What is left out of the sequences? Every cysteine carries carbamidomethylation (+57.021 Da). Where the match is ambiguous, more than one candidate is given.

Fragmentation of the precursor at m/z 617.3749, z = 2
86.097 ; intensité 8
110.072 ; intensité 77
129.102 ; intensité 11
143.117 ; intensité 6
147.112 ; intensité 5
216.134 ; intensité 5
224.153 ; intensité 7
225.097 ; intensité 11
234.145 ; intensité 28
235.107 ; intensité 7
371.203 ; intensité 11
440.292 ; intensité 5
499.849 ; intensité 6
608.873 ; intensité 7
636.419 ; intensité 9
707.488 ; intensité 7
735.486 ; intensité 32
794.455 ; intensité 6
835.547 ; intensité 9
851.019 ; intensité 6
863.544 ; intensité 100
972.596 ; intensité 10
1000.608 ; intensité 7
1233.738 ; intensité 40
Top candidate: GLIRPVVQHSK, probability 99%
Mods: none
Calculated monoisotopic mass: 1232.7353 Da
Precursor error: -0.1 ppm
Backbone bonds with an ion: 6 of 10
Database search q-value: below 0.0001
Observed mass: 1232.735 Da
Residues the ladder does not order: G1-R4, P5-V6
Annotation: 86.097 immonium L/I, 110.072 immonium H, 129.102 y1-H2O, 143.117 a2, 147.112 y1, 216.134 y2-H2O, 225.097 int(HS), 234.145 y2, 371.203 y3, 440.292 b4, 636.419 b6, 707.488 a7, 735.486 b7, 794.455 y7, 835.547 a8, 863.544 b8, 1000.608 b9, 1233.738 precursor

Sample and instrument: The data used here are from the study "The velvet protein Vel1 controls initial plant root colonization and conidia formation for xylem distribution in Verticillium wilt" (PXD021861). The sample was obtained from Verticillium dahliae JR2. Enzymatic digestion was performed using trypsin. MS instrument: Q Exactive HF. The software merged each recognised isotope cluster into one peak at charge 1.